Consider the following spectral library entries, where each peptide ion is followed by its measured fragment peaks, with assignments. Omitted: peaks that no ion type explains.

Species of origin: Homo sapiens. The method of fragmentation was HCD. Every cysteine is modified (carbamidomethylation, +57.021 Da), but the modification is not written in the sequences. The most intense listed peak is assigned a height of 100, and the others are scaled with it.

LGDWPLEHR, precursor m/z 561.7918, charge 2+
110.072, 4 [H immonium]
159.093, 30 [W immonium]
171.114, 5 [b2]
175.120, 11 [y1]
274.120, 8 [internal-DW-CO]
286.141, 22 [b3]
302.116, 3 [internal-DW]
312.179, 17 [y2]
326.184, 15 [y5++]
410.711, 12 [y6-NH3++]
419.224, 9 [y6++]
441.223, 6 [y3]
444.226, 14 [a4]
472.222, 4 [b4]
505.249, 4 [y8++]
554.309, 11 [y4]
634.337, 5 [y5-NH3]
651.361, 100 [y5]
837.440, 14 [y6]
952.471, 5 [y7]
1009.489, 10 [y8]
Confidence in the match: 99%

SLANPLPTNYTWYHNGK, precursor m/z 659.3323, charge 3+
136.077, 4 [Y immonium]
173.130, 100 [a2]
183.151, 21 [internal-PL-CO]
186.089, 15 [internal-AN]
201.125, 62 [b2]
211.146, 12 [internal-PL]
212.105, 5 [internal-NP]
254.151, 7 [b3-H2O]
272.163, 19 [b3]
283.142, 8 [internal-ANP]
318.179, 9 [y3]
325.190, 9 [internal-NPL]
386.206, 10 [b4]
396.229, 7 [internal-LANP]
455.240, 9 [y4]
466.233, 3 [b5-NH3]
618.305, 10 [y5]
681.819, 3 [y11-H2O++]
682.319, 5 [y11-H2O++ 13C]
690.825, 36 [y11++]
747.370, 4 [y12++]
787.387, 4 [y13-NH3++]
795.896, 21 [y13++]
804.385, 10 [y6]
852.914, 4 [y14++]
853.420, 5 [y14++ 13C]
888.431, 4 [y15++]
905.433, 10 [y7]
1068.500, 4 [y8]
1182.542, 4 [y9]
1380.646, 30 [y11]
Confidence in the match: 99%

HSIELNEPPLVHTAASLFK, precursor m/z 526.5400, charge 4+
110.072, 50 [H immonium]
120.081, 22 [F immonium]
129.103, 54 [y1-H2O]
130.087, 36 [y1-NH3]
147.113, 38 [y1]
159.077, 22 [internal-AS]
183.150, 39 [internal-PL-CO]
211.145, 37 [internal-PL]
225.099, 38 [b2]
228.136, 11 [internal-LN]
294.182, 12 [y2]
308.195, 10 [internal-PPL]
320.172, 11 [b3-H2O]
338.182, 23 [b3]
428.737, 40 [y8-H2O++]
449.215, 22 [b4-H2O]
467.226, 100 [b4]
478.275, 12 [y9-H2O++]
580.314, 36 [b5]
592.346, 37 [y11++]
636.369, 11 [y6]
640.874, 83 [y12++]
694.356, 44 [b6]
737.418, 36 [y7]
856.468, 18 [y8-H2O]
874.473, 51 [y8]
974.539, 12 [y18-H2O++]
Confidence in the match: 90%

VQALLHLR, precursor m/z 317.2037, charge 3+
110.072, 23 [H immonium]
157.134, 32 [internal-AL-CO]
158.093, 5 [y1-NH3]
175.120, 49 [y1]
185.129, 13 [internal-AL]
211.108, 10 [b2-NH3]
213.136, 10 [y3++]
223.156, 7 [internal-LH-CO]
228.135, 7 [b2]
251.151, 23 [internal-LH]
269.678, 7 [y4++]
271.178, 6 [a3]
288.204, 49 [y2]
364.235, 10 [internal-LLH]
408.241, 6 [y3-NH3]
425.264, 100 [y3]
521.323, 5 [y4-NH3]
538.348, 80 [y4]
651.432, 31 [y5]
722.469, 7 [y6]
Confidence in the match: 99%

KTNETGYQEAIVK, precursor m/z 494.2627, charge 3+
129.103, 28 [y1-H2O]
130.087, 11 [y1-NH3]
136.077, 100 [Y immonium]
147.114, 23 [y1]
201.089, 7 [internal-EA]
246.183, 24 [y2]
278.642, 7 [b5-H2O++]
307.153, 6 [b6-H2O++]
314.173, 12 [internal-EAI]
329.147, 5 [internal-QEA]
335.204, 7 [y6-H2O++]
359.267, 9 [y3]
430.305, 19 [y4]
473.240, 10 [b4]
556.276, 5 [b5-H2O]
559.349, 43 [y5]
613.297, 17 [b6-H2O]
631.310, 54 [b6]
669.403, 6 [y6-H2O]
670.383, 33 [y6-NH3]
687.408, 41 [y6]
794.372, 18 [b7]
850.480, 5 [y7]
907.494, 9 [y8]
Confidence in the match: 99%